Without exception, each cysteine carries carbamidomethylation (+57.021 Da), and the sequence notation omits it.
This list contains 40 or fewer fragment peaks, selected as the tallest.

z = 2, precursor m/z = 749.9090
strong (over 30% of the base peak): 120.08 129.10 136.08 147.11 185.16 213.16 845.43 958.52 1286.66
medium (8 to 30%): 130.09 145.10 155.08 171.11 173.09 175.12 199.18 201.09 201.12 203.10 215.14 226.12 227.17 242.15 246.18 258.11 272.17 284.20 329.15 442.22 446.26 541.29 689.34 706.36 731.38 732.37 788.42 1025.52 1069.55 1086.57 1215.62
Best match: IVAEQLGVNEAEVK [99%]
Modifications: none
Chemical formula: C65H111N17O23
Calculated monoisotopic mass: 1497.8039 Da
Precursor error: -0.3 ppm
Matched intensity: 72%
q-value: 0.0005
Ion assignments: [(129.10, "y1-18"), (130.09, "y1-17"), (147.11, "y1"), (171.11, "internal VA"), (173.09, "internal AE-28"), (185.16, "a2"), (201.09, "internal AE"), (213.16, "b2"), (242.15, "internal QL"), (246.18, "y2"), (258.11, "internal EQ"), (284.20, "b3"), (329.15, "internal AEQ"), (442.22, "internal AEQL"), (446.26, "y4"), (541.29, "b5"), (689.34, "y6"), (788.42, "y7"), (845.43, "y8"), (958.52, "y9"), (1069.55, "y10-17"), (1086.57, "y10"), (1215.62, "y11"), (1286.66, "y12")]

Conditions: Cleavage enzyme: trypsin. Acquired on Q Exactive Plus with HCD.